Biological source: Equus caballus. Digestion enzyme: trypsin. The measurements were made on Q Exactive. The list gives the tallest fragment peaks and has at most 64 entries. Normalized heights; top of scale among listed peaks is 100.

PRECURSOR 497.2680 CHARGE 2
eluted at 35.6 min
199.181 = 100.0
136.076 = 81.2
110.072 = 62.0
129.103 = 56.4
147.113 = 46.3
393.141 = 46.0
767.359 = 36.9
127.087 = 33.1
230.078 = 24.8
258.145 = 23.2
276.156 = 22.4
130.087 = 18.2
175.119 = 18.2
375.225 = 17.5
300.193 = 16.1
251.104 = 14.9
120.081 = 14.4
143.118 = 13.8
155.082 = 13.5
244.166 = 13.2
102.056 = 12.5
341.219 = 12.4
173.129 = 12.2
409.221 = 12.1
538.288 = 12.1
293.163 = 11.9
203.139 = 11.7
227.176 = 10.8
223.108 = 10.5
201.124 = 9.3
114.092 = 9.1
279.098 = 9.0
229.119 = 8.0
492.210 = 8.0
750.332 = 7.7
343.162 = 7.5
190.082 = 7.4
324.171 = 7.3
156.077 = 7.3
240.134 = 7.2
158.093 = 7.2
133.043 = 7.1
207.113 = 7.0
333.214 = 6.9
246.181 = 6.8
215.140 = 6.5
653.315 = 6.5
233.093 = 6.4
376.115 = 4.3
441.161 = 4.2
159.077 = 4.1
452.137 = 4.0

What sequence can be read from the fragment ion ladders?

The neutral mass of the precursor (m/z 497.2680, 2+) is 992.521 Da.

y series, reading in from the C-terminus, initial value water plus a proton (19.018):
y1 147.113: +128.095 = K
y2 276.156: +129.043 = E
y3 375.225: +99.069 = V
y4 538.288: +163.063 = Y
y5 653.315: +115.027 = D
y6 767.359: +114.044 = N
From: last y ion; to: whole peptide (MH+); difference: 226.17 = maybe L/I + L/I

b ladder, read from the N-terminal end, beginning with a proton (1.007):
b2 227.176: +226.169 = maybe L/I + L/I
b3 341.219: +114.043 = N

So far the sequence reads [gap 226.169]NDYVEK, with masses in place of the unread parts.

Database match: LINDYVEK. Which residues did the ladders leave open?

LI accounts for the 226.169 gap (calc. 226.168).
Its calculated mass is 992.518 Da, and the precursor gives 992.521.

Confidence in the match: very high
Peak labels: y1 (147.113) | y2 (276.156) | y3 (375.225) | y4 (538.288) | y5 (653.315) | y6 (767.359) | b2 (227.176) | b3 (341.219) | y1-H2O (129.103) | y1-NH3 (130.087) | y2-H2O (258.145) | y6-NH3 (750.332) | a2 (199.181) | internal VE-CO (201.124) | internal VE (229.119) | internal ND (230.078) | internal DY-CO (251.104) | internal DY (279.098) | internal IND (343.162) | internal NDY (393.141) | internal NDYV (492.210) | Imm-E (102.056) | Imm-Y (136.076)